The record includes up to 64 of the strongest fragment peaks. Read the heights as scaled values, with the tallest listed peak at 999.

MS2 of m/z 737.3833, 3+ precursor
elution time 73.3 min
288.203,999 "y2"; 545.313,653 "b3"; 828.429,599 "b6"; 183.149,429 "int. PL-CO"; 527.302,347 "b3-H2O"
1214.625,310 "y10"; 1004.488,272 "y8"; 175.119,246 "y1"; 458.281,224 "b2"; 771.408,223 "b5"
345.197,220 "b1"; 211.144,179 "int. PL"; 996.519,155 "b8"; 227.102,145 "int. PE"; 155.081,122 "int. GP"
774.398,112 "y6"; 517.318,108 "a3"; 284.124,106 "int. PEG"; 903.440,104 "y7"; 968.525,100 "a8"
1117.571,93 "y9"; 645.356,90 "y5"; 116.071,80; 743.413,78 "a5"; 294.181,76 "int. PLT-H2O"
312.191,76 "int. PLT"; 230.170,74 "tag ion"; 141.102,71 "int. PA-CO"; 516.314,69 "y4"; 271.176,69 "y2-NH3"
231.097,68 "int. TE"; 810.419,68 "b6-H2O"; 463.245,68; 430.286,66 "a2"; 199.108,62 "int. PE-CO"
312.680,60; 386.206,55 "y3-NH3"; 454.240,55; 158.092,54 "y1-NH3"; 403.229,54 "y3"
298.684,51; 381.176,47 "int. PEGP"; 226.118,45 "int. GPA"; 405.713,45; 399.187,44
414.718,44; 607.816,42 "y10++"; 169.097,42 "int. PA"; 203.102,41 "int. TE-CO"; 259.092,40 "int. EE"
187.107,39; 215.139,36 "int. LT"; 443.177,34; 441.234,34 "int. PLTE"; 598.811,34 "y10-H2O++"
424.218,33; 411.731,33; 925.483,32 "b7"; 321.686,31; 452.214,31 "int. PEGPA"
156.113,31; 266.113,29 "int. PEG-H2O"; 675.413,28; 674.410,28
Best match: (+229.16)-DLSPEGPAPLTEEELDLR [99%]
Monoisotopic mass: 2209.1317 Da
Precursor mass error: -1.6 ppm
Cleavages seen: 16 of 17
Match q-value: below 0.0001
Species: Mus musculus
Precursor neutral mass: 2209.128 Da
Residues the ladder does not order: P4-E5

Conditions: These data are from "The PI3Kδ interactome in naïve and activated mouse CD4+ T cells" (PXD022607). The sample was sourced from Mus musculus. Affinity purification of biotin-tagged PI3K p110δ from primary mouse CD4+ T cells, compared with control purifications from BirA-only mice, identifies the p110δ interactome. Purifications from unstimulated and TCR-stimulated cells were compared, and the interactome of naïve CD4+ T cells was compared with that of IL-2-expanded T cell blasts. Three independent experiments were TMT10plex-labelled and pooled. Experimental condition: material: CD4+ T cell blasts; extract: streptavidin affinity purification; mixed: p110δ-AviTag vs control pull-down, unstimulated vs TCR-stimulated. Enzymatic digestion was performed using trypsin. Tandem mass spectra were obtained on Q Exactive Plus by means of HCD fragmentation.